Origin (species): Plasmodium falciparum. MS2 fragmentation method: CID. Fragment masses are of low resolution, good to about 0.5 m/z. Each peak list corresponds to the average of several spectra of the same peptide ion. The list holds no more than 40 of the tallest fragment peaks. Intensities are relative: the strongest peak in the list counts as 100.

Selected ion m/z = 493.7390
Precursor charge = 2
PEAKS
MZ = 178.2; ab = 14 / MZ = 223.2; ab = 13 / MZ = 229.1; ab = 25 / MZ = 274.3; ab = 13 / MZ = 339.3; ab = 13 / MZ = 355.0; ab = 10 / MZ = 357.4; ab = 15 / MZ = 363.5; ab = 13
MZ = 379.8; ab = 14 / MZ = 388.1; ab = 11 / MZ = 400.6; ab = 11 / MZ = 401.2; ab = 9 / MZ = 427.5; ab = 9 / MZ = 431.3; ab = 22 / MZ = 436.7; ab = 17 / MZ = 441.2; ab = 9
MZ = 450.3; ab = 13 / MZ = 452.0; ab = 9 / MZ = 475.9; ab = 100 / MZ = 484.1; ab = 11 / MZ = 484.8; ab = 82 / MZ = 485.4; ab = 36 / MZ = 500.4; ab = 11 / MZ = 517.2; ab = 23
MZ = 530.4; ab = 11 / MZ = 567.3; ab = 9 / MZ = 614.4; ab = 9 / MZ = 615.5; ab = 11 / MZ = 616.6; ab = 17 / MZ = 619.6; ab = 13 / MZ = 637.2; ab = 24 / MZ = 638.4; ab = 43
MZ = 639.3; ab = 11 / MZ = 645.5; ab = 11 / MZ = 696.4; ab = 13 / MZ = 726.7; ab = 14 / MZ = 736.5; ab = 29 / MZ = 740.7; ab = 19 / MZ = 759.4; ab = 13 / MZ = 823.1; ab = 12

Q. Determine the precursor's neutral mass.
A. 985.463 Da; that is (m/z − 1.00728) times 2.

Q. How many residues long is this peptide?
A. 8 residues.

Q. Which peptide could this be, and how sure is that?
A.
- YSVS(+79.97)PVVR (prob. 99%)

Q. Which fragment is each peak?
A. 274.3: y2+ | 637.2: y5+ | 736.5: y6+ | 517.2: b4+ | 614.4: b5+ | 638.4: y6-H3PO4+ | 615.5: b6-H3PO4+ | 223.2: a2+ | 484.8: precursor-H2O++ | 639.3: y6-H3PO4+ M+1